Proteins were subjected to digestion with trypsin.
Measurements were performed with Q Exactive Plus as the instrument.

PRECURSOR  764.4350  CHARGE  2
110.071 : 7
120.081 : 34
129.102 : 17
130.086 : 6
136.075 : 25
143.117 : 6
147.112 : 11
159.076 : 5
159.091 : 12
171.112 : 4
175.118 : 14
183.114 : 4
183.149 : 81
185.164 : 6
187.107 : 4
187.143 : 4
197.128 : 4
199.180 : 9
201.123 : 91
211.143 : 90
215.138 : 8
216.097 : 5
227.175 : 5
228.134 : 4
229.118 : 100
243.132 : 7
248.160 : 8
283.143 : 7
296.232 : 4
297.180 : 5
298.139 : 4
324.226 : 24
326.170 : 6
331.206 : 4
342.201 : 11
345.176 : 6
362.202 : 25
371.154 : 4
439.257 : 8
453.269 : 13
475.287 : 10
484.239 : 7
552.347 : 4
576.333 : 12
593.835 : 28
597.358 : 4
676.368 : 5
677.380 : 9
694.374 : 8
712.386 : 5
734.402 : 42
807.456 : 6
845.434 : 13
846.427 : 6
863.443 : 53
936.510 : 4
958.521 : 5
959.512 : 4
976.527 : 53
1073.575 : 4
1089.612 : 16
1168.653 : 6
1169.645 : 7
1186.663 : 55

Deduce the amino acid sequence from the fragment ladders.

Precursor record: m/z 764.4350 | charge 2+ | neutral mass 1526.855 Da.

In the y series, reading runs from the C-terminus and begins at water plus a proton (19.018):
y1 147.112: +128.094 = K
y2 248.160: +101.048 = T
y3 362.202: +114.042 = N
y4 475.287: +113.085 = L/I
y5 576.333: +101.046 = T
y6 677.380: +101.047 = T
y7 734.402: +57.022 = G
y8 863.443: +129.041 = E
y9 976.527: +113.084 = L/I
y10 1089.612: +113.085 = L/I
y11 1186.663: +97.051 = P
From the final y ion to the full peptide (MH+): 341.20 = an unread stretch

For the b series, read from the N-terminus and start from a proton (1.007):
b2 229.118: +228.111 = perhaps D + L/I, or E + V, or M + P (order unknown)
b3 342.201: +113.083 = L/I
b4 439.257: +97.056 = P

Reading, N- to C-terminus: (228.111 Da)LPLLEGTTLNTK (unresolved stretches are given as masses). L = Leu or Ile.

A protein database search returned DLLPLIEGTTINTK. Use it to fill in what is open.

- DL: calculated 228.111, observed 228.111
The whole peptide comes to 1526.856 Da, against 1526.855 measured.

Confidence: 99%
Peak assignments: {"229.118": "b2", "201.123": "a2", "211.143": "internal LP", "183.149": "internal LP-CO", "1186.663": "y11", "976.527": "y9", "863.443": "y8", "734.402": "y7", "593.835": "y11++", "362.202": "y3", "324.226": "internal LLP", "129.102": "y1-H2O", "1089.612": "y10", "453.269": "internal PLIE", "845.434": "y8-H2O", "576.333": "y5", "147.112": "y1", "342.201": "b3", "475.287": "y4", "677.380": "y6", "199.180": "internal LL-CO", "248.160": "y2", "439.257": "b4", "215.138": "internal TI", "243.132": "internal IE", "1169.645": "y11-NH3", "1168.653": "y11-H2O", "130.086": "y1-NH3", "345.176": "y3-NH3", "216.097": "internal NT", "159.076": "internal GT", "958.521": "y9-H2O", "227.175": "internal LL", "187.143": "internal TI-CO", "228.134": "internal IN", "197.128": "internal TI-H2O"}